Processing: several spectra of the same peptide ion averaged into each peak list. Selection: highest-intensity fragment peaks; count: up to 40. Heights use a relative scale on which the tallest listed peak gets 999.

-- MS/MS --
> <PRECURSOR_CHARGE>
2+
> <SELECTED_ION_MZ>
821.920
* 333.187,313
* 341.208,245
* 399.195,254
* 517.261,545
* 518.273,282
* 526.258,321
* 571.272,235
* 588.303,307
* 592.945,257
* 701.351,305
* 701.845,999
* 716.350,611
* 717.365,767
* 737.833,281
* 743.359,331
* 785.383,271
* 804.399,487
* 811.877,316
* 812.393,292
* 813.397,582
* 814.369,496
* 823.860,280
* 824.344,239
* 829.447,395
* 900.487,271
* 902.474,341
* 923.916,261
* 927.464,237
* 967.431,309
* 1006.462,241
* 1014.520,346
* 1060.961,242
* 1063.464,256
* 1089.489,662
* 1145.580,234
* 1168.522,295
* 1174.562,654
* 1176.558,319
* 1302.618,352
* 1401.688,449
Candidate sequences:
  LQVQC(+57.02)NALQAQVDR (0.99)
Modifications: carbamidomethylation on C5
Elemental formula: C67H115N23O23S
Theoretical neutral mass: 1641.8257 Da
Share of listed intensity explained: 47%
Order not shown by the fragments: L1-Q2, Q11-R14
Marked peaks:
  517.261 y4
  588.303 y5
  716.350 y6
  829.447 y7
  900.487 y8
  1014.520 y9
  1174.562 y10
  1302.618 y11
  1401.688 y12
  701.351 y12^2
  341.208 b3
  743.359 b6
  814.369 b7
  927.464 b8
  571.272 y5-NH3
  812.393 y7-NH3
  813.397 prec-NH3^2
  518.273 y4+i

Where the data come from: Species: Zea mays. Fragmentation was done with CID.